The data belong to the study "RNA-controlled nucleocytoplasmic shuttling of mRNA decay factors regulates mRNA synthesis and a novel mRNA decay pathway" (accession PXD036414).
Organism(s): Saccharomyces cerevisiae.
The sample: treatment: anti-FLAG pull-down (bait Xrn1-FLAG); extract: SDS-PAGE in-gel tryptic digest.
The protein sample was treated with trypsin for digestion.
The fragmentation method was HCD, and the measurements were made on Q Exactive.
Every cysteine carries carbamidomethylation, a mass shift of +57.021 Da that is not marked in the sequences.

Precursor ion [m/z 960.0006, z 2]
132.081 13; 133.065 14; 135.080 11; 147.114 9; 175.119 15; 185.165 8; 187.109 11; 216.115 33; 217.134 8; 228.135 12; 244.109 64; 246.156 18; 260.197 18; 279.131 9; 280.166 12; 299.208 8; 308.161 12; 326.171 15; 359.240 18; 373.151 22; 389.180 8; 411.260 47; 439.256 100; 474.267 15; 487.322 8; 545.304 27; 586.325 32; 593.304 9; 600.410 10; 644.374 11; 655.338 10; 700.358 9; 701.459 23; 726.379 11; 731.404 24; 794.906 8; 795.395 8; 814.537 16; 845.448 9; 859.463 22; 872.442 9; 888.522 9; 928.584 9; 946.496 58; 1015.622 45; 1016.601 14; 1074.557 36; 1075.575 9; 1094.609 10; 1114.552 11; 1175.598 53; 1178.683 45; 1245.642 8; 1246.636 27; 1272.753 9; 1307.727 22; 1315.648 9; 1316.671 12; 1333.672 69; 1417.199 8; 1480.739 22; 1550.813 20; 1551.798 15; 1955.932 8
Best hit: (pyro)-QTLLFSATQSQSVADLAR
Confidence in the match: almost certain
Other contenders: n/a
Calculated monoisotopic mass: 1917.9796 Da
Precursor mass error: +3.7 ppm
Bond coverage: 15 of 17
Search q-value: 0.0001
Protein match: ATP-dependent RNA helicase HCA4 (HCA4, P20448)
Precursor neutral mass: 1917.987 Da
Residues the ladder does not order: Q1-L3
Marked peaks:
132.081 13 = n/a; 133.065 14 = n/a; 135.080 11 = n/a; 147.114 9 = n/a; 175.119 15 = y1+; 185.165 8 = n/a; 187.109 11 = internal SV; 216.115 33 = n/a; 217.134 8 = n/a; 228.135 12 = n/a; 244.109 64 = n/a; 246.156 18 = y2+; 260.197 18 = n/a; 279.131 9 = n/a; 280.166 12 = n/a; 299.208 8 = n/a; 308.161 12 = b3-H2O+; 326.171 15 = b3+; 359.240 18 = y3+; 373.151 22 = n/a; 389.180 8 = n/a; 411.260 47 = a4+; 439.256 100 = b4+; 474.267 15 = y4+; 487.322 8 = n/a; 545.304 27 = y5+; 586.325 32 = b5+; 593.304 9 = n/a; 600.410 10 = n/a; 644.374 11 = y6+; 655.338 10 = n/a; 700.358 9 = n/a; 701.459 23 = n/a; 726.379 11 = b7-H2O+; 731.404 24 = y7+; 794.906 8 = n/a; 795.395 8 = n/a; 814.537 16 = n/a; 845.448 9 = b8+; 859.463 22 = y8+; 872.442 9 = n/a; 888.522 9 = n/a; 928.584 9 = n/a; 946.496 58 = y9+; 1015.622 45 = n/a; 1016.601 14 = n/a; 1074.557 36 = y10+; 1075.575 9 = n/a; 1094.609 10 = n/a; 1114.552 11 = n/a; 1175.598 53 = y11+; 1178.683 45 = n/a; 1245.642 8 = n/a; 1246.636 27 = y12+; 1272.753 9 = n/a; 1307.727 22 = n/a; 1315.648 9 = n/a; 1316.671 12 = n/a; 1333.672 69 = y13+; 1417.199 8 = n/a; 1480.739 22 = y14+; 1550.813 20 = n/a; 1551.798 15 = n/a; 1955.932 8 = n/a